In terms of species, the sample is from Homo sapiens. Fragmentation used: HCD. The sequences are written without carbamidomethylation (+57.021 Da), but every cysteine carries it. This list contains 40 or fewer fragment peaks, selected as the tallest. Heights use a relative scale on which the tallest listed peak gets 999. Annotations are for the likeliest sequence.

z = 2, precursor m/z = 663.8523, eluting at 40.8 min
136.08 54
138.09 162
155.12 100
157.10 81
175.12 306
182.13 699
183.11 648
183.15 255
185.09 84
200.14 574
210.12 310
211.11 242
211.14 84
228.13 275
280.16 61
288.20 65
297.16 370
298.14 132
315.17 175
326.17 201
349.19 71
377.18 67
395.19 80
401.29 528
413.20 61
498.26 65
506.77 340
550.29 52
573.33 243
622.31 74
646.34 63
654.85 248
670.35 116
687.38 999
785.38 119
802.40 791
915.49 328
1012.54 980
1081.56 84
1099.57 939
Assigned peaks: {"y1 +R": 175.12, "y2 +I": 288.20, "y3 +L": 401.29, "y5 +GD": 573.33, "y6 +N": 687.38, "y7 +D": 802.40, "y8 +L": 915.49, "y9 +P": 1012.54, "y9^2": 506.77, "y10 +S": 1099.57, "y10^2": 550.29, "b2 +QV": 228.13, "b3 +S": 315.17, "y6-NH3": 670.35, "y7-NH3": 785.38, "y9-NH3^2": 498.26, "y10-H2O": 1081.56, "b2-H2O": 210.12, "b2-NH3": 211.11, "b3-H2O": 297.16, "b3-NH3": 298.14, "b4-NH3": 395.19, "b6-H2O": 622.31, "a2": 200.14, "prec-H2O^2": 654.85, "int. SP-CO": 157.10, "int. PL-CO": 183.15, "int. SP": 185.09, "int. PL": 211.14, "int. PLD": 326.17, "int. SPLD": 413.20}
Top candidate: QVSPLDNGDLIR [0.99]
Modified residues: none
Chemical formula: C56H95N17O20
Precursor error: -2.9 ppm
Intensity explained: 83%
Bonds covered: 9 of 11
From protein: Tyrosine-protein phosphatase non-receptor type 6 (PTPN6, P29350)
Precursor neutral mass: 1325.690 Da